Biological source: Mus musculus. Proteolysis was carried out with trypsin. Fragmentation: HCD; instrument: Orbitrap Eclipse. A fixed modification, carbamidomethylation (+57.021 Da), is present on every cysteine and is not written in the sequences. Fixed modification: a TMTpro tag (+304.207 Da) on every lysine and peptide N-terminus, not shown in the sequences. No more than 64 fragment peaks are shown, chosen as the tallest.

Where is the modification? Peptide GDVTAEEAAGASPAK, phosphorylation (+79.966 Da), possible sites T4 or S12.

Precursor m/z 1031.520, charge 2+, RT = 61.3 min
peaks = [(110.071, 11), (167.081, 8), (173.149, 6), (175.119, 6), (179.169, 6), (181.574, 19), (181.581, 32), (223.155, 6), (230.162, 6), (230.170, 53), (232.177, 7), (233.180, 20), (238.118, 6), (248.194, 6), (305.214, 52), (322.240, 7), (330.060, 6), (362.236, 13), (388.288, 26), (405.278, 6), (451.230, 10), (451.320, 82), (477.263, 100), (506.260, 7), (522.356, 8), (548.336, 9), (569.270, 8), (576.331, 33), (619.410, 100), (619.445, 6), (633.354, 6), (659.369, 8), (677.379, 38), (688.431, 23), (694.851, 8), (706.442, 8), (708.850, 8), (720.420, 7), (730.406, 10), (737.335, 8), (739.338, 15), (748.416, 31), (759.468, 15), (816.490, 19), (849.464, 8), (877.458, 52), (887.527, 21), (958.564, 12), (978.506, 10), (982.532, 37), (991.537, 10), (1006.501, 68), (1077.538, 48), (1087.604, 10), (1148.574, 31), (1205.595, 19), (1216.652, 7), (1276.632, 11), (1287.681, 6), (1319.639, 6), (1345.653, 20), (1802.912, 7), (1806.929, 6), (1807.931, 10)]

Evidence: b6 at 877.458, b7 at 1006.501 and b8 at 1077.538. Fits S12. Does not fit T4. The position is S12, as in GDVTAEEAAGAS[+79.9663]PAK.

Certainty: 0.99
Interpreted peaks: 619.410 y3, 477.263 b2, 451.320 y1, 1006.501 b7, 305.214 cleaved tag, 877.458 b6, 1077.538 b8, 677.379 b4, 982.532 precursor-H3PO4++, 576.331 b3, 748.416 b5, 1148.574 b9, 688.431 y4-H3PO4, 887.527 y7-H3PO4, 1345.653 b12-H3PO4, 816.490 y6-H3PO4, 1205.595 b10, 759.468 y5-H3PO4, 362.236 b1, 958.564 y8-H3PO4, 1276.632 b11, 1087.604 y9-H3PO4, 730.406 b5-H2O, 978.506 a7, 548.336 a3, 522.356 y2, 849.464 a6, 659.369 b4-H2O, 1216.652 y10-H3PO4, 720.420 a5, 1287.681 y11-H3PO4